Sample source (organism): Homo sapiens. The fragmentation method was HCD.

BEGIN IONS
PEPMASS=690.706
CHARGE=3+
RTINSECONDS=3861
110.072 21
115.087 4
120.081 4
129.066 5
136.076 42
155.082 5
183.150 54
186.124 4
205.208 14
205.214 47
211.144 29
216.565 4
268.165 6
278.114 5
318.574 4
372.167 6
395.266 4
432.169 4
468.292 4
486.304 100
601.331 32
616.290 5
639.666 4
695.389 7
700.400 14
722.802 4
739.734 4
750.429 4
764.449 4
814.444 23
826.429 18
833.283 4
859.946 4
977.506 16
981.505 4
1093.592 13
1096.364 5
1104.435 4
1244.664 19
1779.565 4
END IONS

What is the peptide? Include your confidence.
- PLLAYHMPGLYNVDPTIR (near certain)

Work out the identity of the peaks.
imm(H) 110.072, imm(Y) 136.076, PG internal 155.082, a2 183.150, y3-H2O 2+ 186.124, b2 211.144, PGL internal 268.165, YN internal 278.114, AYH internal 372.167, b4 395.266, YHM internal 432.169, y4-H2O 468.292, y4 486.304, y5 601.331, b6 695.389, y6 700.400, y7 814.444, b7 826.429, y8 977.506, b10 1093.592, y11 1244.664

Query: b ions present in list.
b2, b4, b6, b7 and b10.

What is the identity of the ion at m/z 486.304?
The peak at m/z 486.304 is the ion y4, which here means the last 4 residues (PTIR), charge 1+.

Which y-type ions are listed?
y4, y5, y6, y7, y8 and y11.